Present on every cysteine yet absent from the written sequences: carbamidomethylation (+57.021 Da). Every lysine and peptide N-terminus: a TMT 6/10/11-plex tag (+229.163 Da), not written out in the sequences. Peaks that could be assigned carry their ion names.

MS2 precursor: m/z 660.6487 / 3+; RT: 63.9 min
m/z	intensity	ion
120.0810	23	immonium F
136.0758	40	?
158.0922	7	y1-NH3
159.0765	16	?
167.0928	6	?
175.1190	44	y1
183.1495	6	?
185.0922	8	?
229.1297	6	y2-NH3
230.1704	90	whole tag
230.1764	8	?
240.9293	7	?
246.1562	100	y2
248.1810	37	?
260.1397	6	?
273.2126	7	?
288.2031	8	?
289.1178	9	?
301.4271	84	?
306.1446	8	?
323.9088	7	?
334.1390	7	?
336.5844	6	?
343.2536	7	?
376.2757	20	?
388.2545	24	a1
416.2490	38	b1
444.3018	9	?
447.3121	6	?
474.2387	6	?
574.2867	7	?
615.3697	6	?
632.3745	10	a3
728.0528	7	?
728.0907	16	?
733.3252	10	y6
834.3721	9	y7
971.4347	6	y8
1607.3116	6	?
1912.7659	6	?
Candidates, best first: {"WPFM[+15.9949]TTHTWGEDAR": "good"}
Monoisotopic mass: 1978.9199 Da
Precursor mass error: +2.2 ppm
Taxon: Mus musculus
Stretches of unproven order: P2-T6, W9-D12

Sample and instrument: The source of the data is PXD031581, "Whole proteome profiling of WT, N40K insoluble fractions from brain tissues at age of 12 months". Sample species: Mus musculus. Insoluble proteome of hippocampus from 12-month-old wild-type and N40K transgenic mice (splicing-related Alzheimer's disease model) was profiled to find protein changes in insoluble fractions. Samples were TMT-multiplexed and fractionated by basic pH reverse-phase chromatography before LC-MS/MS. Digested with trypsin. For these measurements the instrument was Q Exactive HF and fragmentation was done by HCD.